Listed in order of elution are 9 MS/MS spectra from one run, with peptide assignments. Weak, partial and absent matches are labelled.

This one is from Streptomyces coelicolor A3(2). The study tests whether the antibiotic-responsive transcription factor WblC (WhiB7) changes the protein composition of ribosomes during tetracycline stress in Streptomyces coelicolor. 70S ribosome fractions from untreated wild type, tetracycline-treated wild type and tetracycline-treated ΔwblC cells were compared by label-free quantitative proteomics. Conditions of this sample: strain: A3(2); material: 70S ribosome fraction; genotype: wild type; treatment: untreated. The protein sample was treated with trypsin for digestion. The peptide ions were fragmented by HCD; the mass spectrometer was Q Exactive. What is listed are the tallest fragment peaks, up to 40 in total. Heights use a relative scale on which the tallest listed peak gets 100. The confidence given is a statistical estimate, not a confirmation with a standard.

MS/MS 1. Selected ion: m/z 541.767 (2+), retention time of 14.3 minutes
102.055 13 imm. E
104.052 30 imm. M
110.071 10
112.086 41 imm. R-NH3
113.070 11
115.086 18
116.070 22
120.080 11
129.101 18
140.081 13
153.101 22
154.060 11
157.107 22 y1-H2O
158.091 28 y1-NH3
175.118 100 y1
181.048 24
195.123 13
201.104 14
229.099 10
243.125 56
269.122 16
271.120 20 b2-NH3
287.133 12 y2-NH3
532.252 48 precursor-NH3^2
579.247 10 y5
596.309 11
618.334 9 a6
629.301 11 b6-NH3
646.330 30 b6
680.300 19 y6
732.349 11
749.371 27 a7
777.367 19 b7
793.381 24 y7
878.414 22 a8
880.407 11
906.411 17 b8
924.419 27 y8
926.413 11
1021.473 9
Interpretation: RMLTSGMER at M+2
Confidence in the match: high, 99%
Close rivals: none
From protein: Small ribosomal subunit protein uS3 (rpsC, Q9L0D4)

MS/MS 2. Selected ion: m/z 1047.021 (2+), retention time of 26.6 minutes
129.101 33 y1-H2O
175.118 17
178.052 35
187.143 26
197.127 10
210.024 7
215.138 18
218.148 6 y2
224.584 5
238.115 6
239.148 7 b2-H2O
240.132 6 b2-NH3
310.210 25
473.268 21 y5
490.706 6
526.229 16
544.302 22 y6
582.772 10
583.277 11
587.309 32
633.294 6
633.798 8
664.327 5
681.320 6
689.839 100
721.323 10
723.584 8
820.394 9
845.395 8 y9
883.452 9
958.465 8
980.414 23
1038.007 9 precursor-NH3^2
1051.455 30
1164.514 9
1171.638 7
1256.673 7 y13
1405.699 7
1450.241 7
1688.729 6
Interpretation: KQFETSDGKLLGEDAPSAAK at M+1
Confidence in the match: fairly high, 85%
Close rivals: none
From protein: ATP synthase subunit alpha (atpA, Q9K4D5)

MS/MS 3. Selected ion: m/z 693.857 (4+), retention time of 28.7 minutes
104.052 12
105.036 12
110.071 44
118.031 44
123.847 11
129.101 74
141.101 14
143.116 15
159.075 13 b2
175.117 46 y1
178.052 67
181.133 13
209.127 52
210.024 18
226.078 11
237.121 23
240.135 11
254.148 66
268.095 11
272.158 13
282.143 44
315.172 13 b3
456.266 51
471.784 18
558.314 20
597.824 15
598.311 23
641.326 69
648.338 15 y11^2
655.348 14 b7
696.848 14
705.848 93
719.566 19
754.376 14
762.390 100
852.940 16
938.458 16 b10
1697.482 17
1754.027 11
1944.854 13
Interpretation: TGRPATAPADEPAGAIGENPTLPQQRR at M+1
Confidence in the match: low, 60%
Close rivals: none

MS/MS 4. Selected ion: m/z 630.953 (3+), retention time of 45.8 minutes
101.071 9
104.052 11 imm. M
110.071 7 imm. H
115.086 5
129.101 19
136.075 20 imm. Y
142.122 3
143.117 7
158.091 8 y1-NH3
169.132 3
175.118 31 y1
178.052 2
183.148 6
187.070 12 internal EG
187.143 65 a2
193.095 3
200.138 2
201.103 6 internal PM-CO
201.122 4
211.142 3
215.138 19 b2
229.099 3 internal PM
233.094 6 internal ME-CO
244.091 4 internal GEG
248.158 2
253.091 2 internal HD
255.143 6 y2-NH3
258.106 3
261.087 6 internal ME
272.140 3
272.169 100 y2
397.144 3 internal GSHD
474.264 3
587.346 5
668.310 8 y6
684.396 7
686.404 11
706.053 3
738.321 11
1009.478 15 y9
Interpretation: TLMEGEGYPMIGSHDPR at M+1
Confidence in the match: medium, 80%
Close rivals: none

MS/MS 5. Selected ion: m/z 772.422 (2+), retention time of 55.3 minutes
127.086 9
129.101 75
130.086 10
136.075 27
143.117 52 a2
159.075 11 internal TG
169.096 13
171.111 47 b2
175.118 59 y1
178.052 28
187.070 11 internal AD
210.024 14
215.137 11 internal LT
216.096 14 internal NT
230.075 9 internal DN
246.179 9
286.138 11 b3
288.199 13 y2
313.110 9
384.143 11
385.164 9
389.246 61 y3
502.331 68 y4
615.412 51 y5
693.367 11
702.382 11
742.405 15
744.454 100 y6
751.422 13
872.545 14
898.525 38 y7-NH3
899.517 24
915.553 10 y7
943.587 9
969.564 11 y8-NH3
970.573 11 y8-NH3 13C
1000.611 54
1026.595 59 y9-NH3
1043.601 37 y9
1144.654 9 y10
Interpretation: VADNTGAK[Carbamyl]EILTIR
Confidence in the match: fairly high, 85%
Close rivals: none
From protein: Large ribosomal subunit protein uL14 (rplN, Q9L0D0)

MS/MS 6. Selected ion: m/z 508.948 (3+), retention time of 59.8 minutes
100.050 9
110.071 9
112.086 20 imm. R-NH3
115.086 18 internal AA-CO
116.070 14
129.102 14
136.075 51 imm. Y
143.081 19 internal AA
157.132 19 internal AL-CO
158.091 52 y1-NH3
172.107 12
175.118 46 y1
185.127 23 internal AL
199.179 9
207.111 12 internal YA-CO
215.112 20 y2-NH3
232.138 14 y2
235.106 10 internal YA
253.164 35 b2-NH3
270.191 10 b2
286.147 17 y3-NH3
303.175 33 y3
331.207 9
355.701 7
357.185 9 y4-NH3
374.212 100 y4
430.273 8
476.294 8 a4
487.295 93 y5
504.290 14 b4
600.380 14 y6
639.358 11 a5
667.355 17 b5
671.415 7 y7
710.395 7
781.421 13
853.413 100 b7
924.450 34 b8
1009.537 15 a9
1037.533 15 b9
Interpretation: LRYAYADALLAAGR at M+1
Confidence in the match: high, 99%
Close rivals: none
From protein: Tetratricopeptide repeat protein (SCO1790, Q9S210)

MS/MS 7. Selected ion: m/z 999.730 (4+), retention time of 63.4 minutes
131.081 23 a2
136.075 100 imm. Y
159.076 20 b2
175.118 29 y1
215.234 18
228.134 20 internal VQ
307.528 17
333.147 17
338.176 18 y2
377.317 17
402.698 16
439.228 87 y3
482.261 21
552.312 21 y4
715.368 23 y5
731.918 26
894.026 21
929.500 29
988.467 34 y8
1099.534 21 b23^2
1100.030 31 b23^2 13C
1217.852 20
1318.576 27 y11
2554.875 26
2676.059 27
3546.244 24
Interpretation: SAADAGDVVKAEKAGVVQEVSADYITTTNDDGTYITYR at M+2
Confidence in the match: low, 50%
Close rivals: SAADAGDVVKAEKAGVVQ[Deamidated]EVSADYITTTNDDGTYITYR at M+1 - very low, 5%
Deamidation and a 13C precursor both add about 1 Da.

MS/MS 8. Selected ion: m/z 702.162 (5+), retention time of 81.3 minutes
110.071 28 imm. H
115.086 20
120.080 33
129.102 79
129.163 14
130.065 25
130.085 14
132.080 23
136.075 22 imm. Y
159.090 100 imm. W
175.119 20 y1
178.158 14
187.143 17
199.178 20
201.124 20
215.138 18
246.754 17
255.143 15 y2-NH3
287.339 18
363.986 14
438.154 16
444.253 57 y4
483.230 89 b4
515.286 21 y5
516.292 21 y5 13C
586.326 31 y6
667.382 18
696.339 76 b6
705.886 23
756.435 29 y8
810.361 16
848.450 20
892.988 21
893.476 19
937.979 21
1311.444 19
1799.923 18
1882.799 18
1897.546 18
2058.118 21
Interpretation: RNPDVNASWDEAAQEIVVKHYVNLGIAAATPR at M+2
Confidence in the match: low, 55%
Close rivals: none

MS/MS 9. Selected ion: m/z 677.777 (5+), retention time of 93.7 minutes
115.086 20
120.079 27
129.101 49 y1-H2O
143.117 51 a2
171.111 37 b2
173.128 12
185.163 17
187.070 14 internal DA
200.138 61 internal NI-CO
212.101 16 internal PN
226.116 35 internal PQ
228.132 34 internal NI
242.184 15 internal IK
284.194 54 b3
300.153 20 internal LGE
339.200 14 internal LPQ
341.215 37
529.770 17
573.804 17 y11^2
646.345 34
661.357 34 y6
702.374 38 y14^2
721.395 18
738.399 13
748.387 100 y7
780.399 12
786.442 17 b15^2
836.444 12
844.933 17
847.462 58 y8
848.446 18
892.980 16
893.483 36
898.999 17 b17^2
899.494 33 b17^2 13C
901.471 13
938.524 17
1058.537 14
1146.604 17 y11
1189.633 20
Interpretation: GLIVPNIKDAHAQTLPQLAGSLGELVSTAREGK at M+1
Confidence in the match: fairly high, 90%
Close rivals: none
From protein: Dihydrolipoamide acetyltransferase component of pyruvate dehydrogenase complex (bkdC1, Q9XA62)